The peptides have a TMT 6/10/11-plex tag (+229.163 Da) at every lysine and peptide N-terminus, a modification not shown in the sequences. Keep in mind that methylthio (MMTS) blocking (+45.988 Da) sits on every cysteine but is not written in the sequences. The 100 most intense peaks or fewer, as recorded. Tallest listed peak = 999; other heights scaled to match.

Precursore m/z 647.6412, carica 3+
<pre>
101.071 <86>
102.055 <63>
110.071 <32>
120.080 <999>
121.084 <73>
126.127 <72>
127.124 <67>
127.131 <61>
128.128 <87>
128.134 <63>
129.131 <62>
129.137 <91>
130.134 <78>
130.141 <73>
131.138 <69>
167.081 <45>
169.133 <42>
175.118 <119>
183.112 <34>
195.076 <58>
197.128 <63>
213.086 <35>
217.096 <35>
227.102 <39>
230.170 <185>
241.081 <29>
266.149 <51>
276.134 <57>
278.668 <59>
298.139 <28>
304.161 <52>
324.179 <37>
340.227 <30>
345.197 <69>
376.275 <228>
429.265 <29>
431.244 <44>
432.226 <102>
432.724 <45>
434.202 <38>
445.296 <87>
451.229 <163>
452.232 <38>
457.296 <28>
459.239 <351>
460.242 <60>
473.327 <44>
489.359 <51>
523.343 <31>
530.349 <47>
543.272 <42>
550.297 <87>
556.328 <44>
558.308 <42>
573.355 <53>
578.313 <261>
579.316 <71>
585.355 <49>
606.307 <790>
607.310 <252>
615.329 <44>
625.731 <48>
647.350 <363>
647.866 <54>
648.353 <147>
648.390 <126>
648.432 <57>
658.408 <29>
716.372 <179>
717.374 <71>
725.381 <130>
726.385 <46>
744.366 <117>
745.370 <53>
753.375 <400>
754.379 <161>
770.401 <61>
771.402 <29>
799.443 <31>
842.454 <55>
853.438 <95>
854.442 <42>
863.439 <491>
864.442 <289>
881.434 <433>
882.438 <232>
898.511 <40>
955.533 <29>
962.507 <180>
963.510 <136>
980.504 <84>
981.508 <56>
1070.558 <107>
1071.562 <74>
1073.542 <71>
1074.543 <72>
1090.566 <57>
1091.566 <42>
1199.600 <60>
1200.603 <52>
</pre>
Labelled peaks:
- y1, 175.118
- y2, 304.161
- y3, 451.229
- y4, 550.297
- y5^2, 324.179
- b1, 345.197
- b2, 459.239
- b3, 606.307
- b4, 753.375
- b5, 881.434
- b6, 980.504
- y3-NH3, 434.202
- y6-H3PO4, 716.372
- y7-H3PO4^2, 432.226
- y9-H3PO4, 1090.566
- a2, 431.244
- a3, 578.313
- a4, 725.381
- a5, 853.438
- int PV-CO, 169.133
- int PV, 197.128
- int FQ, 276.134
- Imm-Q, 101.071
- Imm-E, 102.055
- Imm-F, 120.080
- cleaved tag, 230.170
- reporter ion, 126.127
- reporter ion, 127.124
- reporter ion, 127.131
- reporter ion, 128.128
- reporter ion, 128.134
- reporter ion, 129.131
- reporter ion, 129.137
- reporter ion, 130.134
- reporter ion, 130.141
- reporter ion, 131.138
- Imm-F isotope, 121.084
- y7-H3PO4^2 isotope, 432.724
- y3 isotope, 452.232
- b2 isotope, 460.242
- a3 isotope, 579.316
- b3 isotope, 607.310
- y6-H3PO4 isotope, 717.374
- a4 isotope, 726.385
- b4 isotope, 754.379
- a5 isotope, 854.442
- b5 isotope, 882.438
- b6 isotope, 981.508
- y9-H3PO4 isotope, 1091.566
Likeliest peptide: DNFFQVFS(+79.97)PVFER - 0.99
Molecular formula: C86[13C]4H127N19[15N]O26P
Monoisotopic mass: 1939.9073 Da
Error: -2.8 ppm
Matched intensity: 63%
Cleavages seen: 11 of 12
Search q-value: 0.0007
Protein: DnaJ homolog subfamily C member 2 (Dnajc2, P54103)
Position in protein: 176-188
Organism: Mus musculus
Neutral mass: 1939.902 Da

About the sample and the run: The sample was obtained from Mus musculus. Conditions of this sample: strain: C57BL/6J; material: quadriceps muscle; extract: TiO2 phosphopeptide enrichment (acetyl-lysine flow-through); sex: female; mixed groups: young, aged, aged + Corylin, pooled reference. The proteins were cleaved with trypsin. Note that the instrument was Orbitrap Fusion Lumos.